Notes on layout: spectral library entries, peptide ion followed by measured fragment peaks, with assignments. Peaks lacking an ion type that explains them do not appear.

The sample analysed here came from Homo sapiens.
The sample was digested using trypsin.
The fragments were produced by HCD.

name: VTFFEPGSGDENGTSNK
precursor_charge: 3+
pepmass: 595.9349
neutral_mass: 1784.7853
mz: [120.081, 129.102, 130.086, 145.060, 147.112, 155.081, 173.128, 183.112, 201.123, 221.127, 249.123, 261.154, 267.149, 277.117, 295.143, 330.180, 348.188, 396.193, 414.160, 424.183, 449.233, 467.266, 495.257, 506.256, 543.206, 572.744, 581.751, 603.269, 606.291, 620.299, 624.300, 731.327, 732.319, 749.339, 864.363, 921.388, 1008.421, 1065.438, 1144.490, 1162.496]
abundance: [70.3, 34.1, 10.2, 9.0, 14.4, 14.9, 54.8, 12.1, 54.4, 12.6, 29.7, 18.5, 47.5, 36.5, 43.1, 51.6, 43.5, 16.2, 49.2, 24.7, 20.1, 15.7, 10.9, 57.0, 16.6, 58.9, 100.0, 9.5, 15.9, 68.2, 19.1, 18.1, 16.9, 38.7, 18.5, 34.1, 15.3, 20.4, 21.6, 37.6]
assignment: ["immonium F", "y1-H2O", "y1-NH3", "GS internal", "y1", "PG internal", "a2", "b2-H2O", "b2", "TF-CO internal", "TF internal", "y2", "FF-CO internal", "FE internal", "FF internal", "b3-H2O", "b3", "TFF internal", "PGSGD internal", "FFE internal", "y4", "a4", "b4", "y5", "PGSGDE internal", "y12-H2O²⁺", "y12²⁺", "y6-NH3", "b5-H2O", "y6", "b5", "y7-H2O", "y7-NH3", "y7", "y8", "y9", "y10", "y11", "y12-H2O", "y12"]
Estimated confidence: almost certain

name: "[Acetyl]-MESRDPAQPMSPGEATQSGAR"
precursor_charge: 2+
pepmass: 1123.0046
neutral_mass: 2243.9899
mz: [175.119, 284.124, 297.156, 303.100, 359.167, 390.210, 518.268, 546.235, 644.236, 661.261, 690.351, 829.345, 956.441, 957.412, 963.448, 971.956, 1060.506, 1113.993, 1185.495, 1271.577, 1272.543, 1288.596, 1555.648, 1584.746]
abundance: [10.1, 2.0, 2.5, 2.2, 3.0, 2.7, 2.6, 8.3, 2.2, 100.0, 15.8, 4.6, 2.1, 20.2, 2.1, 33.1, 1.9, 19.7, 2.0, 6.3, 9.2, 31.9, 11.4, 63.6]
assignment: ["y1", "DPA internal", "PAQ internal", "b2", "SRD internal", "y4", "y5", "b4", "b5-NH3", "b5", "y7", "b7", "y10-NH3", "b8", "y19-NH3²⁺", "y19²⁺", "y11", "prec-H2O²⁺", "b10", "y13-NH3", "b11", "y13", "b14", "y16"]
Estimated confidence: almost certain